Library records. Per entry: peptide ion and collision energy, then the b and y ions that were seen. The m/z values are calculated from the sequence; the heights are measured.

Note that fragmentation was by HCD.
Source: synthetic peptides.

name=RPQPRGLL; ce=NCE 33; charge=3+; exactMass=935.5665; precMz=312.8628
m/z | height | label
127.584 | 3 | b2^2+
132.102 | 43 | y1
191.614 | 8 | b3^2+
254.161 | 100 | b2
318.190 | 72 | b5^2+
346.701 | 60 | b6^2+
382.220 | 17 | b3
403.243 | 6 | b7^2+
479.272 | 6 | b4
555.361 | 23 | y5

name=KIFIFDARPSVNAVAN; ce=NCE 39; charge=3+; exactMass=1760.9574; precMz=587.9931
m/z | height | label
133.061 | 100 | y1
204.098 | 31 | y2
242.186 | 9 | b2
389.255 | 7 | b3
502.339 | 5 | b4
588.332 | 8 | b10^2+
637.866 | 5 | b11^2+
649.407 | 2 | b5
694.888 | 15 | b12^2+
730.406 | 3 | b13^2+
764.434 | 2 | b6
991.572 | 2 | b8

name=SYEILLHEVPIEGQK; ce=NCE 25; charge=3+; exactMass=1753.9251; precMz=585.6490
m/z | height | label
147.113 | 3 | y1
251.103 | 26 | b2
332.193 | 3 | y3
336.190 | 15 | y6^2+
380.145 | 10 | b3
428.732 | 1 | b7^2+
461.235 | 3 | y4
493.253 | 5 | b8^2+
518.775 | 8 | y9^2+
542.787 | 1 | b9^2+
574.320 | 2 | y5
575.317 | 9 | y10^2+
606.313 | 1 | b5
631.859 | 14 | y11^2+
671.372 | 36 | y6
688.401 | 27 | y12^2+
719.397 | 1 | b6
752.922 | 100 | y13^2+
770.441 | 3 | y7
834.454 | 7 | y14^2+
856.456 | 1 | b7
899.483 | 4 | y8
985.499 | 9 | b8
1036.542 | 4 | y9
1084.567 | 6 | b9

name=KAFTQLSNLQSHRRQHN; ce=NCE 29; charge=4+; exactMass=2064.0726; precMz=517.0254
m/z | height | label
133.061 | 16 | y1
200.139 | 3 | b2
288.661 | 6 | b5^2+
345.203 | 3 | b6^2+
347.208 | 5 | b3
388.719 | 5 | b7^2+
424.223 | 2 | y6^2+
430.557 | 2 | y10^3+
448.255 | 6 | b4
459.568 | 6 | y11^3+
467.739 | 7 | y7^2+
497.263 | 8 | y12^3+
531.769 | 24 | y8^2+
576.314 | 39 | b5
588.311 | 29 | y9^2+
645.332 | 68 | y10^2+
646.333 | 11 | y16^3+
688.848 | 100 | y11^2+
745.390 | 29 | y12^2+
809.419 | 4 | y13^2+
890.473 | 3 | b8

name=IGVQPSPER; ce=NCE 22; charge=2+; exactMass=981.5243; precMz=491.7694
m/z | height | label
171.113 | 4 | b2
175.119 | 2 | y1
244.627 | 1 | y4^2+
270.181 | 13 | b3
293.153 | 1 | y5^2+
304.162 | 1 | y2
357.182 | 11 | y6^2+
398.240 | 38 | b4
401.214 | 4 | y3
406.717 | 8 | y7^2+
435.227 | 2 | y8^2+
488.246 | 3 | y4
495.293 | 1 | b5
582.325 | 1 | b6
585.299 | 100 | y5
713.358 | 15 | y6
808.420 | 1 | b8
812.426 | 2 | y7
869.448 | 8 | y8

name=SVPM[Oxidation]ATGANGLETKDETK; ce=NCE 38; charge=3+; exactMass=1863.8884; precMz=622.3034
m/z | height | label
147.113 | 100 | y1
187.108 | 38 | b2
248.160 | 83 | y2
377.203 | 20 | y3
492.230 | 45 | y4
502.233 | 18 | b5
510.764 | 19 | y9^2+
620.325 | 28 | y5
682.339 | 32 | y13^2+
721.373 | 46 | y6
850.415 | 69 | y7
1020.521 | 29 | y9
1363.670 | 24 | y13

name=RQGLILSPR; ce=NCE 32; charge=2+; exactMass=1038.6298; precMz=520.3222
m/z | height | label
175.119 | 62 | y1
272.172 | 27 | y2
285.167 | 7 | b2
359.204 | 15 | y3
455.272 | 16 | b4
472.288 | 13 | y4
568.357 | 39 | b5
585.372 | 14 | y5
681.441 | 46 | b6
698.456 | 8 | y6
755.477 | 42 | y7
768.473 | 80 | b7
865.525 | 13 | b8
883.536 | 100 | y8